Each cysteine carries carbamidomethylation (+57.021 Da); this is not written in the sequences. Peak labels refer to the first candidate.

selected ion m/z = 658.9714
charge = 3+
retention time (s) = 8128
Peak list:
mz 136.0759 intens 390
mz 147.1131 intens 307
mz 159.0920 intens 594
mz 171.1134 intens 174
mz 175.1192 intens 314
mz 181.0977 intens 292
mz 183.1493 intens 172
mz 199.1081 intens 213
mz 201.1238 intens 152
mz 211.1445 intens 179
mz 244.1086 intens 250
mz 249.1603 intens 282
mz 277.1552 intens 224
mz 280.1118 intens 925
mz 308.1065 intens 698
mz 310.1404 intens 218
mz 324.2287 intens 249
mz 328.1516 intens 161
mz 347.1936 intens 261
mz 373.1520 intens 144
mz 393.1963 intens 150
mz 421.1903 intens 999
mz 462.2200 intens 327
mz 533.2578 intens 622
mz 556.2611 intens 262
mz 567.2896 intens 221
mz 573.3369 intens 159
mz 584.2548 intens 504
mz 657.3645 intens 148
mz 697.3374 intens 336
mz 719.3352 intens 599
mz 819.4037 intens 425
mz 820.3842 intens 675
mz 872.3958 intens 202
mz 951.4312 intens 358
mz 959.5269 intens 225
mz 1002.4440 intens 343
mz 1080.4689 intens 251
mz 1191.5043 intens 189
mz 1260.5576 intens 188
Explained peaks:
y1 +K	147.1131
y3 +AE	347.1936
y4 +D	462.2200
y5 +A	533.2578
y6 +W	719.3352
y7 +T	820.3842
y8 +M	951.4312
y9 +E	1080.4689
b2 +CF	308.1065
b3 +I	421.1903
b4 +Y	584.2548
b5 +I	697.3374
y11-H2O	1260.5576
a2	280.1118
a3	393.1963
a4	556.2611
int(PT-CO)	171.1134
int(PT-H2O)	181.0977
int(IP-CO)	183.1493
int(PT)	199.1081
int(IP)	211.1445
int(IY-CO)	249.1603
int(IY)	277.1552
int(PTE-H2O)	310.1404
int(PTE)	328.1516
int(WAD)	373.1520
imm Y	136.0759
imm W	159.0920
First choice: CFIYIPTEMTWADAEK
Confidence in the match: almost certain
Mass error: +1.0 ppm
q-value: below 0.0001
Measured neutral mass: 1973.892 Da

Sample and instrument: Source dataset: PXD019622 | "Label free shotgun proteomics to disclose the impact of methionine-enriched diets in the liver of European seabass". Sample from Dicentrarchus labrax. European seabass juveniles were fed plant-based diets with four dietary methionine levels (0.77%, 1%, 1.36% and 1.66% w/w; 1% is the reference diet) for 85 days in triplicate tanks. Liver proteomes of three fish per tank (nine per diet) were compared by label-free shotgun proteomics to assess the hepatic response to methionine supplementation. Recorded for this sample: material: liver; time: 85 days of feeding. The digestion used trypsin. Which instrument? Q Exactive.